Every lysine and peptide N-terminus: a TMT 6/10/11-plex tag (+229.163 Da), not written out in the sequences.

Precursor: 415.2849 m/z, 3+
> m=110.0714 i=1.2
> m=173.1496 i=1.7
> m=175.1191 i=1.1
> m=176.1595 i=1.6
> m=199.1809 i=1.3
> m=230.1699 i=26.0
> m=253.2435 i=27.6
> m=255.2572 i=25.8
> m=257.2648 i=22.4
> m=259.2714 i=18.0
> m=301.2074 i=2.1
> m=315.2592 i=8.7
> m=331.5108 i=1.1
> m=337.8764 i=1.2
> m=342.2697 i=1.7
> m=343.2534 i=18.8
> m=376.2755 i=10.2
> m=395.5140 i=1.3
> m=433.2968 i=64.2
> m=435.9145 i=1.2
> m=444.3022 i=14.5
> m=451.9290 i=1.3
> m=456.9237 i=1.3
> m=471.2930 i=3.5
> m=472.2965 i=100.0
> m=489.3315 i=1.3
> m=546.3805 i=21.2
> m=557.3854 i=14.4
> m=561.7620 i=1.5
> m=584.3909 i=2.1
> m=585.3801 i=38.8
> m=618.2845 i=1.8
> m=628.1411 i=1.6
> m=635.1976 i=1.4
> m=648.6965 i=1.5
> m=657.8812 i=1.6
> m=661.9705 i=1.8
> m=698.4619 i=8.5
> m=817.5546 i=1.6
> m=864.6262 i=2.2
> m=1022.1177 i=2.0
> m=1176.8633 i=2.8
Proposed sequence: IEILLGK
Confidence: 95%
Modified residues: only the fixed ones
Elemental formula: C53[13C]8H108N10[15N]2O14
Monoisotopic mass: 1242.8317 Da
Explained intensity: 70%
Bonds covered: 6 of 6
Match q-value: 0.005
Order not fixed by the main ion series: none
Ions assigned: 230.1699 -> intact tag, 315.2592 -> a1, 343.2534 -> b1, 376.2755 -> y1, 433.2968 -> y2, 444.3022 -> a2, 472.2965 -> b2, 546.3805 -> y3, 557.3854 -> a3, 585.3801 -> b3, 698.4619 -> b4

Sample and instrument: The analysed material came from Lathyrus oleraceus subsp. oleraceus. Recorded for this sample: material: seed protein isolate. Proteins were proteolysed with trypsin. The instrument was Q Exactive.